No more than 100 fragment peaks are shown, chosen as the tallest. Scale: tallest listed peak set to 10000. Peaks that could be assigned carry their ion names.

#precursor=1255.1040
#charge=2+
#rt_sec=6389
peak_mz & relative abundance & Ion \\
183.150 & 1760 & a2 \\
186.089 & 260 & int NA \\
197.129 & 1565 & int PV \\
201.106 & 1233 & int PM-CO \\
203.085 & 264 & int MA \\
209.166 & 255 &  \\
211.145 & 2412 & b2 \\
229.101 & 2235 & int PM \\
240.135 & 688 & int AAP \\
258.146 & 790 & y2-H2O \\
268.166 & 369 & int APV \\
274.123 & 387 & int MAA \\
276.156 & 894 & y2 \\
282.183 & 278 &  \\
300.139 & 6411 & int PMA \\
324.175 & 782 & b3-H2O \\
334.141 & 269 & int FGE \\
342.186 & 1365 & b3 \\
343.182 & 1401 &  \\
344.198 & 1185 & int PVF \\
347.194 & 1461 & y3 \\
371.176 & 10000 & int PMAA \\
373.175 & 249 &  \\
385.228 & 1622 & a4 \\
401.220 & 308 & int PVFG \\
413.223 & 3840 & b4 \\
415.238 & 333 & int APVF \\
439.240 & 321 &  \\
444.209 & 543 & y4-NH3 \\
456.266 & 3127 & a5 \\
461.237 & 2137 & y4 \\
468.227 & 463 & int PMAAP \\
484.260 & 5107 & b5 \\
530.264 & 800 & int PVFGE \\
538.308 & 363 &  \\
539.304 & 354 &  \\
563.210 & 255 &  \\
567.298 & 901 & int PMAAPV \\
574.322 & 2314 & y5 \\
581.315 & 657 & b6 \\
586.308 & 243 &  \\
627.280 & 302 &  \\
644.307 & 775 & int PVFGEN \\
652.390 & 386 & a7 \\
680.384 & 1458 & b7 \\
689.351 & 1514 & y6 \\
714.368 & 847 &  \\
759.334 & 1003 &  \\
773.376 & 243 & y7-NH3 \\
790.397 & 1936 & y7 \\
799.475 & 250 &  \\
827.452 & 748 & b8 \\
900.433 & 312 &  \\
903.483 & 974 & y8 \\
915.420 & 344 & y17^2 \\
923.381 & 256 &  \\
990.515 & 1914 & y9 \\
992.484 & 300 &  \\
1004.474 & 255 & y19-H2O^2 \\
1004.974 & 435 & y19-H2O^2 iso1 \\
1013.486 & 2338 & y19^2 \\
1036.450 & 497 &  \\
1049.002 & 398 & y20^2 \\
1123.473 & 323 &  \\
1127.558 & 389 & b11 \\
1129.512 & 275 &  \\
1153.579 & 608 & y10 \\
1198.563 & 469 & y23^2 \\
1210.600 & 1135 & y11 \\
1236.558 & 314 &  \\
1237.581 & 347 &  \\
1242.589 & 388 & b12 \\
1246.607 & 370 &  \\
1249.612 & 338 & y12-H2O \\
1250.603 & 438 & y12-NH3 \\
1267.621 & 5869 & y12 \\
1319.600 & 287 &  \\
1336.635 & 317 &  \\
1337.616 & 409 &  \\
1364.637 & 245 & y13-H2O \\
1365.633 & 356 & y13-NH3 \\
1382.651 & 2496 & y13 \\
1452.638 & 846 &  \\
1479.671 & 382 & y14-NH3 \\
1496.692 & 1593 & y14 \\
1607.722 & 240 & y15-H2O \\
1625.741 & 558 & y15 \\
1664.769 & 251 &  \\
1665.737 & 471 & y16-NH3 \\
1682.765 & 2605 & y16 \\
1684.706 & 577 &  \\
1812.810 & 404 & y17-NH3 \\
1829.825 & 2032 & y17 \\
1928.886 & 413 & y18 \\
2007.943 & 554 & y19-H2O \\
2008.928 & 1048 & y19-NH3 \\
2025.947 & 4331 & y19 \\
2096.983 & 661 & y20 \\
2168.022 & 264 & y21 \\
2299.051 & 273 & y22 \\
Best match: IPMAAPVFGENN[+0.9840]GGYSLTDLNAEK - 99%
Modified residues: deamidation on N12
Elemental formula: C110H169N27O38S
Precursor mass error: +3.7 ppm
Bonds covered: 22 of 23
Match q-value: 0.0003
Precursor neutral mass: 2508.193 Da

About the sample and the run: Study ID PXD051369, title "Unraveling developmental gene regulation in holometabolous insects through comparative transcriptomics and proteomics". The sample derives from Bombyx mori. Recorded for this sample: material: whole animal; time: pupa, day 3 post-pupation; stage: pupa. The proteins had been digested by trypsin. The fragmentation method was HCD, and the measurements were made on Orbitrap Exploris 480.